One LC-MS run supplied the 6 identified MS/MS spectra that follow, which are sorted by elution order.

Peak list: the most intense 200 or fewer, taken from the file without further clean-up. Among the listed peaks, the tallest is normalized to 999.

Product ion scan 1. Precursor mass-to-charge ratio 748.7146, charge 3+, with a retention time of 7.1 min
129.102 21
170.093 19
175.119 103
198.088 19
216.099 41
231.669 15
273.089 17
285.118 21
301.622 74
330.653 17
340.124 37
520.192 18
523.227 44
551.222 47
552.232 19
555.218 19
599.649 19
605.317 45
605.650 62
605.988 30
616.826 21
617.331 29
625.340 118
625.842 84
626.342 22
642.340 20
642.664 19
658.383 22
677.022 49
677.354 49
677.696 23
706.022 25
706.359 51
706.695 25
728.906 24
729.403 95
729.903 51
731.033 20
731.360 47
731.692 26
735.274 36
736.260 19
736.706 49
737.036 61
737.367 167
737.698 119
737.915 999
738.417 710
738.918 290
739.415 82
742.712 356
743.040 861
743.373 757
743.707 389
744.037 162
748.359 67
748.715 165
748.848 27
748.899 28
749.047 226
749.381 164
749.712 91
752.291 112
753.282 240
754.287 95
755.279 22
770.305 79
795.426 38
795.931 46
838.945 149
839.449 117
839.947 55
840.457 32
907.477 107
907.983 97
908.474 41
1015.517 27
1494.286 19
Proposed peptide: QSSQHSDPKPHSNRPSTVVR, probability 90%
Monoisotopic mass: 2243.1155 Da | Precursor error: +2.9 ppm | Bonds covered: 9 of 19 | Protein's organism: Mus musculus | Neutral mass: 2243.122 Da
Matched peaks: {"175.119": "y1 +R", "658.383": "y6", "625.340": "y11++", "737.915": "y13++ +PK", "795.426": "y14++ +D", "838.945": "y15++ +S", "907.477": "y16++ +H", "706.022": "y19+++ +SSQ", "216.099": "b2 +QS", "770.305": "b7", "616.826": "y11-NH3++", "728.906": "y13-H2O++", "729.403": "y13-NH3++", "198.088": "b2-H2O", "285.118": "b3-H2O", "551.222": "b5-NH3", "752.291": "b7-H2O", "753.282": "b7-NH3", "742.712": "p-H2O+++", "743.040": "p-NH3+++", "748.715": "p+++", "340.124": "HSD internal", "617.331": "y11-NH3++ isotope", "625.842": "y11++ isotope", "626.342": "y11++ 2nd isotope", "706.359": "y19+++ isotope", "706.695": "y19+++ 2nd isotope", "729.903": "y13-NH3++ isotope", "738.417": "y13++ isotope", "738.918": "y13++ 2nd isotope", "739.415": "y13++ 3rd isotope", "743.373": "p-NH3+++ isotope", "743.707": "p-NH3+++ 2nd isotope", "744.037": "p-NH3+++ 3rd isotope", "749.047": "p+++ isotope", "749.381": "p+++ 2nd isotope", "749.712": "p+++ 3rd isotope", "754.287": "b7-NH3 isotope", "795.931": "y14++ isotope", "839.449": "y15++ isotope", "839.947": "y15++ 2nd isotope", "907.983": "y16++ isotope"}

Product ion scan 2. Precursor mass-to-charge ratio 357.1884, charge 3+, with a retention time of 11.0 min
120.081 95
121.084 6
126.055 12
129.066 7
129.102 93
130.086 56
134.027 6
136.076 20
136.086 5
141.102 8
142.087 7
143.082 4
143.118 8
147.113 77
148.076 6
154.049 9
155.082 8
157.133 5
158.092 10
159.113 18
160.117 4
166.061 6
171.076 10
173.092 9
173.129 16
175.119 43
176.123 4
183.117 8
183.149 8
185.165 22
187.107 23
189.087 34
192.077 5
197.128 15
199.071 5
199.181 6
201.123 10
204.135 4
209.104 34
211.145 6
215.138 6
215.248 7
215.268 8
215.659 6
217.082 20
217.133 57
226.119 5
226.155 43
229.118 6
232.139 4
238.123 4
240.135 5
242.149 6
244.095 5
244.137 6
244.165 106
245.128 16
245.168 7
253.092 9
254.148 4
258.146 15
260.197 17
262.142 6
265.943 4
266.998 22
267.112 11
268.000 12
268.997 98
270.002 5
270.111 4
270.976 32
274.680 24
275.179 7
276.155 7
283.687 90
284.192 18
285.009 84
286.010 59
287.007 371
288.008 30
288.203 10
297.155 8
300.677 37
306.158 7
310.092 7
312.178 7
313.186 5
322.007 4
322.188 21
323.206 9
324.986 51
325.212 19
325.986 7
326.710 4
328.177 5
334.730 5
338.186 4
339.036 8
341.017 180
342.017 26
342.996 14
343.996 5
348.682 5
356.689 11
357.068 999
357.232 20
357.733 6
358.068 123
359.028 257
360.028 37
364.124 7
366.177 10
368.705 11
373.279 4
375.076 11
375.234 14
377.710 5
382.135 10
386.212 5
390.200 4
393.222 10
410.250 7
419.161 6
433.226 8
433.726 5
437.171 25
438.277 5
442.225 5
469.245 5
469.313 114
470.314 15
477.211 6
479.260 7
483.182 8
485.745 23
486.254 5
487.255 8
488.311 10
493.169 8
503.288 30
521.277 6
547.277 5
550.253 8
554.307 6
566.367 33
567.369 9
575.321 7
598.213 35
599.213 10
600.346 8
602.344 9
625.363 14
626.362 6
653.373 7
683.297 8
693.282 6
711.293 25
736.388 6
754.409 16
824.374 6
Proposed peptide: VSEEHDILK, probability 90%
Monoisotopic mass: 1068.5451 Da | Precursor error: -1.7 ppm | Bonds covered: 8 of 8 | Protein's organism: Mus musculus | Neutral mass: 1068.543 Da
Matched peaks: {"147.113": "y1 +K", "260.197": "y2 +L", "373.279": "y3 +I", "488.311": "y4 +D", "625.363": "y5 +H", "313.186": "y5++", "754.409": "y6 +E", "377.710": "y6++", "442.225": "y7++ +E", "485.745": "y8++ +S", "187.107": "b2 +VS", "129.102": "y1-H2O", "130.086": "y1-NH3", "368.705": "y6-H2O++", "433.226": "y7-H2O++", "159.113": "a2", "160.117": "a2 isotope", "433.726": "y7-H2O++ isotope", "626.362": "y5 isotope"}

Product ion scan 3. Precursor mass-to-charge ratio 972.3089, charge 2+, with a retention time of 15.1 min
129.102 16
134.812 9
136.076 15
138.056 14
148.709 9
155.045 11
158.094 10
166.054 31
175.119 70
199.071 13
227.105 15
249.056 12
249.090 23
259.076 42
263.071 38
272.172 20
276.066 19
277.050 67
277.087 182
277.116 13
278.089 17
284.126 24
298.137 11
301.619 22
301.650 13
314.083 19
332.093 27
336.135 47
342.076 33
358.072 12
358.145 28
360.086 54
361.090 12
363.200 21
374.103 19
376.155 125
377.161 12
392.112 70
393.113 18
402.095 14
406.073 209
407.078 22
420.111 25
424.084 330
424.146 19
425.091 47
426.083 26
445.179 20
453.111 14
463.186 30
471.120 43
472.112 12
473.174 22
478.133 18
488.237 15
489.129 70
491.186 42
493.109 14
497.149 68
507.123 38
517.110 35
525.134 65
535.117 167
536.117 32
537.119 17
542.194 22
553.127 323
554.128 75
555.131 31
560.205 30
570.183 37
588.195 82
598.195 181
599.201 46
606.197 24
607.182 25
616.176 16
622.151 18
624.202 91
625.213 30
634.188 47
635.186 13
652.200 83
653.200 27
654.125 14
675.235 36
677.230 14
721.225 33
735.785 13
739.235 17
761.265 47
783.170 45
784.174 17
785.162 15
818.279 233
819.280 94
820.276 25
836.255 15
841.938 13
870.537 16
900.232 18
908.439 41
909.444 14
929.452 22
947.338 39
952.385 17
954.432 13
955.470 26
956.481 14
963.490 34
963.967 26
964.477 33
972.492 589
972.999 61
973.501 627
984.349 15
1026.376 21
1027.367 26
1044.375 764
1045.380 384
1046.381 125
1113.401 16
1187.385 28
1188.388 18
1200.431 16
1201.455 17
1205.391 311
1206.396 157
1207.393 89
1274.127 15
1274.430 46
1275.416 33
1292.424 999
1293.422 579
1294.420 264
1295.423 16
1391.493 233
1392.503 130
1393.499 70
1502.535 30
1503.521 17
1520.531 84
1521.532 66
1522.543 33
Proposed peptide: C[+58.0055]DM[+15.9949]EVSC[+58.0055]PEGYTC[+58.0055]C[+58.0055]R, probability 90%
Protein's organism: Mus musculus | Neutral mass: 1942.603 Da
Matched peaks: {"175.119": "y1 +R", "336.135": "y2 +C[+58.0055]", "497.149": "y3 +C[+58.0055]", "598.195": "y4 +T", "761.265": "y5 +Y", "818.279": "y6 +G", "947.338": "y7 +E", "1044.375": "y8 +P", "1205.391": "y9 +C[+58.0055]", "1292.424": "y10 +S", "1391.493": "y11 +V", "1520.531": "y12 +E", "277.050": "b2 +C[+58.0055]D", "424.084": "b3 +M[+15.9949]", "553.127": "b4 +E", "652.200": "b5 +V", "739.235": "b6 +S", "900.232": "b7 +C[+58.0055]", "158.094": "y1-NH3", "1026.376": "y8-H2O", "1187.385": "y9-H2O", "1274.430": "y10-H2O", "1502.535": "y12-H2O", "360.086": "b3-CH4SO", "406.073": "b3-H2O", "489.129": "b4-CH4SO", "535.117": "b4-H2O", "588.195": "b5-CH4SO", "634.188": "b5-H2O", "675.235": "b6-CH4SO", "721.225": "b6-H2O", "249.056": "a2", "525.134": "a4", "624.202": "a5", "249.090": "M[+15.9949]E-CO internal", "259.076": "C[+58.0055]P internal", "263.071": "DM[+15.9949] internal", "277.087": "M[+15.9949]E internal", "284.126": "PEG internal", "358.145": "M[+15.9949]EV-H2O internal", "374.103": "DM[+15.9949]E-H2O internal", "376.155": "M[+15.9949]EV internal", "392.112": "DM[+15.9949]E internal", "445.179": "VSC[+58.0055]P internal", "463.186": "M[+15.9949]EVS internal", "136.076": "imm Y", "278.089": "M[+15.9949]E internal isotope", "361.090": "b3-CH4SO isotope", "377.161": "M[+15.9949]EV internal isotope", "393.113": "DM[+15.9949]E internal isotope", "407.078": "b3-H2O isotope", "425.091": "b3 isotope", "536.117": "b4-H2O isotope", "537.119": "b4-H2O 2nd isotope", "554.128": "b4 isotope", "555.131": "b4 2nd isotope", "599.201": "y4 isotope", "653.200": "b5 isotope", "819.280": "y6 isotope", "1045.380": "y8 isotope", "1046.381": "y8 2nd isotope", "1188.388": "y9-H2O isotope", "1206.396": "y9 isotope", "1207.393": "y9 2nd isotope", "1293.422": "y10 isotope", "1294.420": "y10 2nd isotope", "1295.423": "y10 3rd isotope", "1392.503": "y11 isotope", "1393.499": "y11 2nd isotope", "1521.532": "y12 isotope", "1522.543": "y12 2nd isotope"}

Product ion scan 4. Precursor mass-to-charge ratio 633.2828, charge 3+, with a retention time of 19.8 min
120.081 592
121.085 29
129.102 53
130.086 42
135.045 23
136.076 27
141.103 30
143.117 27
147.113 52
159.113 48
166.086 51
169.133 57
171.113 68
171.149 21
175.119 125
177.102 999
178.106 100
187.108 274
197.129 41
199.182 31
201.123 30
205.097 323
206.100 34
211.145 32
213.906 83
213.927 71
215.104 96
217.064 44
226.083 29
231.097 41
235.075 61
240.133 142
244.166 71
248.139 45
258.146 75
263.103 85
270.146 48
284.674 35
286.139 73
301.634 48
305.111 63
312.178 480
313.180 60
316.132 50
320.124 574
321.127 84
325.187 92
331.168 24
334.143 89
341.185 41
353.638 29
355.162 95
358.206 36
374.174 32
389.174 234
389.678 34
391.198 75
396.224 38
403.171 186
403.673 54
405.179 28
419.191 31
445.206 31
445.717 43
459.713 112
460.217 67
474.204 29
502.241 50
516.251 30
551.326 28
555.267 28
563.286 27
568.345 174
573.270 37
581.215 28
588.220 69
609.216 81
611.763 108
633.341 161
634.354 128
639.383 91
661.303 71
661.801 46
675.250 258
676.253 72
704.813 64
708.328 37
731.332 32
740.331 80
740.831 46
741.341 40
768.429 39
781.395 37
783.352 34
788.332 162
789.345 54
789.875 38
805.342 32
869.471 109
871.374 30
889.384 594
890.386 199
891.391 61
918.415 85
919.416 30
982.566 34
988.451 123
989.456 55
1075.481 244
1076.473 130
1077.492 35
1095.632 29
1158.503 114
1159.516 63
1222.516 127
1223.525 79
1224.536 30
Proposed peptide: GFDVASVM[+15.9949]SVTLSC[+58.0055]DHR, probability 90%
Protein's organism: Mus musculus | Neutral mass: 1896.827 Da
Matched peaks: {"175.119": "y1 +R", "312.178": "y2 +H", "588.220": "y4 +C[+58.0055]D", "675.250": "y5 +S", "788.332": "y6 +L", "889.384": "y7 +T", "988.451": "y8 +V", "1075.481": "y9 +S", "1222.516": "y10 +M[+15.9949]", "611.763": "y10++", "661.303": "y11++ +V", "704.813": "y12++ +S", "740.331": "y13++ +A", "205.097": "b2 +GF", "320.124": "b3 +D", "419.191": "b4 +V", "871.374": "y7-H2O", "708.328": "y13-CH4SO++", "731.332": "y13-H2O++", "177.102": "a2", "391.198": "a4", "143.117": "VA-CO internal", "159.113": "SV-CO internal", "171.113": "VA internal", "187.108": "SV internal", "201.123": "VT internal", "215.104": "DV internal", "217.064": "M[+15.9949]S-H2O internal", "235.075": "M[+15.9949]S internal", "240.133": "VAS-H2O internal", "258.146": "VAS internal", "263.103": "FD internal", "286.139": "DVA internal", "316.132": "SVM[+15.9949]-H2O internal", "334.143": "SVM[+15.9949] internal", "405.179": "ASVM[+15.9949] internal", "120.081": "imm F", "121.085": "imm F isotope", "178.106": "a2 isotope", "206.100": "b2 isotope", "313.180": "y2 isotope", "321.127": "b3 isotope", "661.801": "y11++ isotope", "676.253": "y5 isotope", "740.831": "y13++ isotope", "890.386": "y7 isotope", "891.391": "y7 2nd isotope", "989.456": "y8 isotope", "1223.525": "y10 isotope", "1224.536": "y10 2nd isotope"}

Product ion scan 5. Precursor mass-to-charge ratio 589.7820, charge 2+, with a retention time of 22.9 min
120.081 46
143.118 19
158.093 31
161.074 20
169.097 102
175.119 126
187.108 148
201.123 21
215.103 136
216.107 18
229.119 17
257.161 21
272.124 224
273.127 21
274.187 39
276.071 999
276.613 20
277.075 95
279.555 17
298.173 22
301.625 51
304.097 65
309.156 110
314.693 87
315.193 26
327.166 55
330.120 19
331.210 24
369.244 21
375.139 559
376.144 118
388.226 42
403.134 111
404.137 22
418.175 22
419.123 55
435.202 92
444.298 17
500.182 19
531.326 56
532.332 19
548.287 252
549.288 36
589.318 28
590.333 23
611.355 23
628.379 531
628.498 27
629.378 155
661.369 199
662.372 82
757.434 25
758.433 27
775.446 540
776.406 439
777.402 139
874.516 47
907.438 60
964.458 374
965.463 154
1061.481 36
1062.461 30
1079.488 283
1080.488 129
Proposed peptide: VDGMDILC[+58.0055]VR, probability 90%
Protein's organism: Mus musculus | Neutral mass: 1177.549 Da
Matched peaks: {"175.119": "y1 +R", "274.187": "y2 +V", "435.202": "y3 +C[+58.0055]", "548.287": "y4 +L", "661.369": "y5 +I", "907.438": "y7 +MD", "964.458": "y8 +G", "1079.488": "y9 +D", "215.103": "b2 +VD", "272.124": "b3 +G", "158.093": "y1-NH3", "257.161": "y2-NH3", "418.175": "y3-NH3", "1061.481": "y9-H2O", "1062.461": "y9-NH3", "500.182": "b5-H2O", "187.108": "a2", "201.123": "DI-CO internal", "229.119": "DI internal", "304.097": "DGM internal", "419.123": "DGMD internal", "216.107": "b2 isotope", "273.127": "b3 isotope", "549.288": "y4 isotope", "662.372": "y5 isotope", "965.463": "y8 isotope", "1080.488": "y9 isotope"}

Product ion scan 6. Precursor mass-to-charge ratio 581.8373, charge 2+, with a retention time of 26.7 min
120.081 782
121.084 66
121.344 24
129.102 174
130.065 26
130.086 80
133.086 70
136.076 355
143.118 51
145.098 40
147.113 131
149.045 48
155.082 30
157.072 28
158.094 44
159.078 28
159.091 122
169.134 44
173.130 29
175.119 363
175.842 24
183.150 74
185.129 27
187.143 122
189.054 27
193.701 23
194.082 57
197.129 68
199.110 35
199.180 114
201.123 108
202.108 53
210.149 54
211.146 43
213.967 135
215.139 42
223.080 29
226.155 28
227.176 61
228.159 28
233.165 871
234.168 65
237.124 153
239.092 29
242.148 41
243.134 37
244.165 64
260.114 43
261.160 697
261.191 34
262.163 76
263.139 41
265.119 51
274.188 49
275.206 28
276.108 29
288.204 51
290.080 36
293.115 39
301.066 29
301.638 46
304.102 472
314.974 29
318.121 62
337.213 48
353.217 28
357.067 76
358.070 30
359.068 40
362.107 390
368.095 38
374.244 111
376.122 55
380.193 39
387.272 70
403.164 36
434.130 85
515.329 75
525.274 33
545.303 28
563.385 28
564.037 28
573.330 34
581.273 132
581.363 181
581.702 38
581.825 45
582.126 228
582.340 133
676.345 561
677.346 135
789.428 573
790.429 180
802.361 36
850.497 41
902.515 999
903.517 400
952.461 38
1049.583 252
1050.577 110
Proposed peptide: IFLIC[+58.0055]QIVR, probability 90%
Protein's organism: Mus musculus | Neutral mass: 1161.660 Da
Matched peaks: {"175.119": "y1 +R", "274.188": "y2 +V", "387.272": "y3 +I", "515.329": "y4 +Q", "676.345": "y5 +C[+58.0055]", "789.428": "y6 +I", "902.515": "y7 +L", "1049.583": "y8 +F", "261.160": "b2 +IF", "374.244": "b3 +L", "158.094": "y1-NH3", "233.165": "a2", "573.330": "p-NH3++", "199.180": "LI-CO internal", "227.176": "LI internal", "242.148": "QI internal", "290.080": "C[+58.0055]Q internal", "403.164": "IC[+58.0055]Q internal", "120.081": "imm F", "121.084": "imm F isotope", "234.168": "a2 isotope", "262.163": "b2 isotope", "677.346": "y5 isotope", "790.429": "y6 isotope", "903.517": "y7 isotope", "1050.577": "y8 isotope"}

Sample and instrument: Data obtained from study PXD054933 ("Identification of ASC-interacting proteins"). The sample material stems from Mus musculus. Conditions of this sample: material: bone marrow-derived macrophages; genotype: Asc knockout; treatment: LPS plus ATP; dose: LPS 500 ng/mL, ATP 5 mM; extract: anti-ASC immunoprecipitation. Enzyme used for proteolysis: trypsin. Spectra were acquired by HCD fragmentation; the instrument was Q Exactive HF.